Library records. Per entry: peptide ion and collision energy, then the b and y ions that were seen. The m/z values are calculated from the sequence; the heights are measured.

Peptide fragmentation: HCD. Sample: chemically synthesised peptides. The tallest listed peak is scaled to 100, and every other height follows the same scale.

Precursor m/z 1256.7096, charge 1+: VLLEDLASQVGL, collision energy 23
```text
503.282[2] <y5>
570.313[3] <b5>
574.320[3] <y6>
683.397[9] <b6>
687.404[3] <y7>
754.435[27] <b7>
802.430[3] <y8>
841.467[11] <b8>
931.473[2] <y9>
969.525[43] <b9>
1044.557[3] <y10>
1068.594[100] <b10>
1125.615[14] <b11>
```

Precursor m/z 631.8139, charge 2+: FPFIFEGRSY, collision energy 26
```text
182.081[3] <y1>
245.128[37] <b2>
269.113[3] <y2>
392.197[29] <b3>
425.214[1] <y3>
482.236[16] <y4>
497.761[3] <b8²⁺>
505.281[22] <b4>
509.753[8] <y8²⁺>
541.277[4] <b9²⁺>
558.280[100] <y9²⁺>
611.278[20] <y5>
652.349[4] <b5>
758.347[76] <y6>
781.392[4] <b6>
871.431[34] <y7>
1018.499[40] <y8>
1115.552[7] <y9>
```

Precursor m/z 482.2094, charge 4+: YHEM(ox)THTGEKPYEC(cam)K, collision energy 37
```text
147.113[16] <y1>
301.130[91] <b2>
307.143[88] <y2>
348.655[66] <y5²⁺>
368.147[4] <b9³⁺>
408.161[2] <b6²⁺>
412.702[6] <y6²⁺>
416.861[5] <y10³⁺>
430.172[17] <b3>
436.186[29] <y3>
450.543[2] <y11³⁺>
487.195[6] <b8²⁺>
505.734[14] <y8²⁺>
551.717[10] <b9²⁺>
556.258[24] <y9²⁺>
577.208[2] <b4>
588.256[10] <y14³⁺>
599.249[58] <y4>
624.788[6] <y10²⁺>
675.311[5] <y11²⁺>
696.302[100] <y5>
824.397[7] <y6>
1010.461[9] <y8>
1111.509[5] <y9>
```

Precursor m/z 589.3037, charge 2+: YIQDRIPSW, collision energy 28
```text
205.097[14] <y1>
277.155[16] <b2>
292.129[5] <y2>
387.201[2] <y6²⁺>
389.182[28] <y3>
395.216[2] <b6²⁺>
405.213[3] <b3>
443.743[2] <b7²⁺>
451.230[4] <y7²⁺>
502.266[2] <y4>
507.772[4] <y8²⁺>
658.367[5] <y5>
676.341[13] <b5>
773.394[24] <y6>
789.425[35] <b6>
901.453[100] <y7>
973.510[17] <b8>
1014.537[6] <y8>
```

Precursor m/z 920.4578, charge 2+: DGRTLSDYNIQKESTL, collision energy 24
```text
329.157[5] <b3>
449.224[8] <y4>
511.731[9] <b9²⁺>
543.289[6] <b5>
568.273[10] <b10²⁺>
577.319[39] <y5>
630.321[9] <b6>
696.349[7] <b12²⁺>
705.378[22] <y6>
745.348[43] <b7>
760.871[100] <b13²⁺>
804.387[57] <b14²⁺>
854.910[52] <b15²⁺>
862.944[100] <y15²⁺>
908.411[10] <b8>
932.505[7] <y8>
1022.454[29] <b9>
1095.568[26] <y9>
1135.538[52] <b10>
1263.596[59] <b11>
1391.691[15] <b12>
```